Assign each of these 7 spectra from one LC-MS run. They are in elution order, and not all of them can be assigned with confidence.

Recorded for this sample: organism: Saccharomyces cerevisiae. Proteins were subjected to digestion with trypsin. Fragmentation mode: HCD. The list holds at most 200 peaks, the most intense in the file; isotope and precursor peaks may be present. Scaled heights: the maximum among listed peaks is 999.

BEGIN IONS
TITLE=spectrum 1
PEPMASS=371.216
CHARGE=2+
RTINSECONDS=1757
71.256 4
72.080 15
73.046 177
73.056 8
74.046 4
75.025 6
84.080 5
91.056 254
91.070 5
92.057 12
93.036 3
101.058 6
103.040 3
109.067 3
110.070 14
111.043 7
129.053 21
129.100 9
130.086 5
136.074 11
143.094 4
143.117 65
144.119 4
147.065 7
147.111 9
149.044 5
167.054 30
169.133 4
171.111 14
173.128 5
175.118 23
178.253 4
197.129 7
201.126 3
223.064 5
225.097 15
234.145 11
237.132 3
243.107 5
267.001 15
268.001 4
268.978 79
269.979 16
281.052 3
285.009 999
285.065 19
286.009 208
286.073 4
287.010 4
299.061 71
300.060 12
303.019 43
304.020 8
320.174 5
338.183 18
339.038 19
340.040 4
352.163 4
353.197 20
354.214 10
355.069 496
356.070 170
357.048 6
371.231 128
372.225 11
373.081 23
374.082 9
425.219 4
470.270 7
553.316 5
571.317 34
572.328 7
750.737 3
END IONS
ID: AVTVHSK
Assignment confidence: favoured
Identified fragments: 143.117 = a2, 571.317 = y5, 353.197 = y3-H2O, 72.080 = imm. V, 110.070 = imm. H, 171.111 = b2, 234.145 = y2, 147.111 = y1, 470.270 = y4, 130.086 = y1-NH3, 553.316 = y5-H2O, 84.080 = imm. K-NH3, 144.119 = a2 isotope

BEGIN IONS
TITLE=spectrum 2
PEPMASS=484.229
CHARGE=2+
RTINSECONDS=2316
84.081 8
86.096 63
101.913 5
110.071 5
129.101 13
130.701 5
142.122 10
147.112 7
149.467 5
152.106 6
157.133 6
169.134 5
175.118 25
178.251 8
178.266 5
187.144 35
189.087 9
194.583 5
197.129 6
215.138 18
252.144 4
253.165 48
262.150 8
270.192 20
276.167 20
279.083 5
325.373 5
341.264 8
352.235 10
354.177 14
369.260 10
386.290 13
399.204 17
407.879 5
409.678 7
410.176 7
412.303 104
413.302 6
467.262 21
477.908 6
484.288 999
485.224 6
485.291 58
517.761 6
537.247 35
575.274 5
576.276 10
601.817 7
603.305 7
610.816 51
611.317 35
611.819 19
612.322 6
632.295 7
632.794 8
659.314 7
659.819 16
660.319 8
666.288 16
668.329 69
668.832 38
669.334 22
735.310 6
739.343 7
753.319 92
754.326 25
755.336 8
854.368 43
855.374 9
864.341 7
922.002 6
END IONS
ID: LTSEC[+71.0371]TSR
Assignment confidence: probable
Identified fragments: 753.319 = y6, 86.096 = imm. L/I, 854.368 = y7, 537.247 = y4, 187.144 = a2, 175.118 = y1, 754.326 = y6 isotope, 215.138 = b2, 666.288 = y5, 855.374 = y7 isotope, 262.150 = y2, 755.336 = y6 2nd isotope, 735.310 = y6-H2O, 197.129 = b2-H2O

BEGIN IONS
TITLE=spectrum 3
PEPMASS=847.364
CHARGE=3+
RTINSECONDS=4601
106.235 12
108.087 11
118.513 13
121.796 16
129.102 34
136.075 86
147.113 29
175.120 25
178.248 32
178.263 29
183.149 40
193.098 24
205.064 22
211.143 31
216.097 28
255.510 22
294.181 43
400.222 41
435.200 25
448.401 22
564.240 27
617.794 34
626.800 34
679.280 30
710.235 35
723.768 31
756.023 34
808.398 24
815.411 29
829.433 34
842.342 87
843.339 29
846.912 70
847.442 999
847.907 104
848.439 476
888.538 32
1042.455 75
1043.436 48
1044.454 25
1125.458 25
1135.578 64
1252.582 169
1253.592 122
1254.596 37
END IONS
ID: TNQQM[+15.9949]NTSM[+15.9949]GYPLTVYDEC[+71.0371]NK
Assignment confidence: probable
Identified fragments: 1252.582 = y10, 1253.592 = y10 isotope, 842.342 = y6, 136.075 = imm. Y, 1042.455 = y8, 183.149 = internal-PL-CO, 1254.596 = y10 2nd isotope, 626.800 = y10++, 129.102 = y1-H2O, 617.794 = y10-H2O++, 211.143 = internal-PL, 679.280 = y5, 843.339 = y6 isotope, 147.113 = y1, 216.097 = b2, 564.240 = y4, 435.200 = y3, 205.064 = internal-M[+15.9949]G

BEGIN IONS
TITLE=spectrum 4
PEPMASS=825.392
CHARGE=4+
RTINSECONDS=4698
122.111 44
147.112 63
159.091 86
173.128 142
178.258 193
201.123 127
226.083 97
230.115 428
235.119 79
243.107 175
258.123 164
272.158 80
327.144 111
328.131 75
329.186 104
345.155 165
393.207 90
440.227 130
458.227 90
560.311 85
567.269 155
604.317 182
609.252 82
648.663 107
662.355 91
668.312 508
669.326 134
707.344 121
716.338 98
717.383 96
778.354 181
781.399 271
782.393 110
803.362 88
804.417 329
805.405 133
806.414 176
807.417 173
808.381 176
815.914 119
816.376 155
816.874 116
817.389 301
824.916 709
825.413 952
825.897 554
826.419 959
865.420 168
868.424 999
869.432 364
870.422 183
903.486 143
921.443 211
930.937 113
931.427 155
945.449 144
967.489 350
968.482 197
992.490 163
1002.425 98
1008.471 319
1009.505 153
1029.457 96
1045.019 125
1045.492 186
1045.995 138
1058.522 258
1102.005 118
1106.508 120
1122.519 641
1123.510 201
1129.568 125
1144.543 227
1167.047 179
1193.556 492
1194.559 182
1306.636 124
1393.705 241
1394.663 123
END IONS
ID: TQVPHVYTMSPTKEEMTQNEVSITC[+71.0371]M[+15.9949]VK
Assignment confidence: probable
Identified fragments: 868.424 = y7, 668.312 = y5, 1193.556 = y10-NH3, 230.115 = b2, 869.432 = y7 isotope, 967.489 = y8, 781.399 = y6, 1144.543 = b10, 921.443 = b16-H2O++, 1194.559 = y10-NH3 isotope, 808.381 = b7-NH3, 567.269 = y4, 1102.005 = b19++, 329.186 = b3, 662.355 = b6, 147.112 = y1

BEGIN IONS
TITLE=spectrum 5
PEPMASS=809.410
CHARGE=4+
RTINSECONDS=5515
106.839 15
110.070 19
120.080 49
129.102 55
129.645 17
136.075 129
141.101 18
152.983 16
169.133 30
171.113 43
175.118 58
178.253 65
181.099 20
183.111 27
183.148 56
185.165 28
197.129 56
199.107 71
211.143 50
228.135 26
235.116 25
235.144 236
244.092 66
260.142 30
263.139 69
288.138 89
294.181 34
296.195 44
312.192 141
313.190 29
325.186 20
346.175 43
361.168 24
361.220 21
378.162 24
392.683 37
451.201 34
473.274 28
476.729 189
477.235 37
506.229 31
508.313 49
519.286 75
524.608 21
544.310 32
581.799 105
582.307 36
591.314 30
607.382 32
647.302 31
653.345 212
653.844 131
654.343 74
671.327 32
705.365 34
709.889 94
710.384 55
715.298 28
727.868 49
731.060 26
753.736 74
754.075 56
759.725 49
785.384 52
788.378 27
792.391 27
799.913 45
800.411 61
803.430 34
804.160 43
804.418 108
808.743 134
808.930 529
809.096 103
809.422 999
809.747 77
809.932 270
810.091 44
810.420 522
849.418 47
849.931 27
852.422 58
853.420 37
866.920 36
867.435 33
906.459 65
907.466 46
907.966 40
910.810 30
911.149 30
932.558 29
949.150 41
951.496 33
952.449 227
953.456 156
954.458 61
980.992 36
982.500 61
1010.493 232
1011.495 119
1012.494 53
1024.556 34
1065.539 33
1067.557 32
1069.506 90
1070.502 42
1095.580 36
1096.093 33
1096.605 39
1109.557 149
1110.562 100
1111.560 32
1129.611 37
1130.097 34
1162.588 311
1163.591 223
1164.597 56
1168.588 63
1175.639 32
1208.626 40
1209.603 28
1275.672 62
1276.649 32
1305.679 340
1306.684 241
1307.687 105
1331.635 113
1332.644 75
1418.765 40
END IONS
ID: YVDQLNEDPHTHGIIVQLPLPAHLDEDR
Assignment confidence: probable
PTMs: none
Molecular formula: C143H220N40O46
Calculated mass: 3233.6105 Da
Backbone bonds with an ion: 13 of 27
Identified fragments: 1162.588 = y10, 235.144 = a2, 952.449 = y8, 1163.591 = y10 isotope, 476.729 = y8++, 953.456 = y8 isotope, 136.075 = imm. Y, 581.799 = y10++, 263.139 = b2, 1275.672 = y11, 982.500 = b26+++, 954.458 = y8 2nd isotope, 175.118 = y1, 1164.597 = y10 2nd isotope, 392.683 = y6++, 1129.611 = y20++, 477.235 = y8++ isotope, 866.920 = b15++, 1065.539 = y9, 647.302 = y5, 506.229 = b4, 378.162 = b3, 110.070 = imm. H

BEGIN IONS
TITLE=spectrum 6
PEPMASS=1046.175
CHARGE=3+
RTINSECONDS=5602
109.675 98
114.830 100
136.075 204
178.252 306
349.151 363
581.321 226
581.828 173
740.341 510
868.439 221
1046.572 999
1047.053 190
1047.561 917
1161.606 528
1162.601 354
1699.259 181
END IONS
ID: QGYLGNFVNNEIHYYYPPVKPQGC[+71.0371]HK
Assignment confidence: uncertain
Identified fragments: 1161.606 = y10, 740.341 = y6, 349.151 = b3, 1162.601 = y10 isotope, 581.321 = y10++, 868.439 = y7, 136.075 = imm. Y

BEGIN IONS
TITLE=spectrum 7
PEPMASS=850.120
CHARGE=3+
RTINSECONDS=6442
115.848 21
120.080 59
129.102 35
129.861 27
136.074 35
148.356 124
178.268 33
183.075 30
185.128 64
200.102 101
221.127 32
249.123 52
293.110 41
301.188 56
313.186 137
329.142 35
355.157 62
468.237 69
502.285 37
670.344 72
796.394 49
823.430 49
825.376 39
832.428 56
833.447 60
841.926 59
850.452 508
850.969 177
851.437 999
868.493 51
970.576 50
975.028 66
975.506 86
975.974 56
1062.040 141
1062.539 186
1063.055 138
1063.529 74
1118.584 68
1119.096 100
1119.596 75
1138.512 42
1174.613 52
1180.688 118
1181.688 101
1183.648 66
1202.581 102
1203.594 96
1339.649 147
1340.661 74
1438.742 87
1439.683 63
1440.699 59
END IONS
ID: LAQIC[+71.0371]GLNLIVHAEELDELVER
Assignment confidence: probable
Identified fragments: 1062.539 = y18++ isotope, 1339.649 = y11, 1062.040 = y18++, 313.186 = b3, 1202.581 = y10, 1203.594 = y10 isotope, 1340.661 = y11 isotope, 1118.584 = y19++, 975.028 = y17++, 185.128 = b2